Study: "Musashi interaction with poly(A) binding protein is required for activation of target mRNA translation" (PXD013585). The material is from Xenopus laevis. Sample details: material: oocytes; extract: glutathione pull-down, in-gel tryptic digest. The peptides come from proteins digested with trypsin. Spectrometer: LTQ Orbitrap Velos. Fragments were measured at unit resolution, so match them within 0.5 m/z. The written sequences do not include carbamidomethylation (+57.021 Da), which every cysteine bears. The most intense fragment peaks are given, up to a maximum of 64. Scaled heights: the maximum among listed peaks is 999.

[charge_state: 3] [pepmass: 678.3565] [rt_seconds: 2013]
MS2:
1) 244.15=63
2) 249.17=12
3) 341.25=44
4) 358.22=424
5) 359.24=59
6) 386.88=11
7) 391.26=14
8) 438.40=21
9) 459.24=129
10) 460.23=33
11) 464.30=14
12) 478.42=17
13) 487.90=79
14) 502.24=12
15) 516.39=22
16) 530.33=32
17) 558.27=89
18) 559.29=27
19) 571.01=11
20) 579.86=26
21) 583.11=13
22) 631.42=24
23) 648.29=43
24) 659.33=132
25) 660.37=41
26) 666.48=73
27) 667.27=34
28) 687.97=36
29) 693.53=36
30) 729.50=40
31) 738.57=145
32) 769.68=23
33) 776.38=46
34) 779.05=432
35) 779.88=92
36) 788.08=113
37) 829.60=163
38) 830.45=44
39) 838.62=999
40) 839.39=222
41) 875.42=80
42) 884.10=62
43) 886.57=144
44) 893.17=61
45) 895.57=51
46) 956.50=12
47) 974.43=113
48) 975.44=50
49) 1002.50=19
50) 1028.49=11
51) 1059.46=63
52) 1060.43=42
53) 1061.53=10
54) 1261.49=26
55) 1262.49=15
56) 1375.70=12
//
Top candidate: FTAASGIQVVGDDLTVTNPK (more likely than not, 80%) / anything else (less likely, 20%)
Measured neutral mass: 2032.048 Da
Peak assignments: 244.15 is y2 | 358.22 is y3 | 359.24 is y3 iso1 | 459.24 is y4 | 487.90 is b10^2 | 516.39 is b11^2 | 530.33 is y10^2 | 558.27 is y5 | 559.29 is y5 iso1 | 579.86 is y11^2 | 631.42 is b13^2 | 648.29 is b7 | 659.33 is y6 | 660.37 is y6 iso1 | 687.97 is b14^2 | 693.53 is y13^2 | 729.50 is b15-H2O^2 | 738.57 is b15^2 | 776.38 is b8 | 788.08 is b16^2 | 829.60 is b17-H2O^2 | 838.62 is b17^2 | 875.42 is b9 | 884.10 is y18-H2O^2 | 886.57 is b18-H2O^2 | 893.17 is y18^2 | 895.57 is b18^2 | 974.43 is b10 | 975.44 is b10 iso1 | 1002.50 is y9 | 1059.46 is y10 | 1060.43 is y10 iso1 | 1261.49 is b13 | 1262.49 is b13 iso1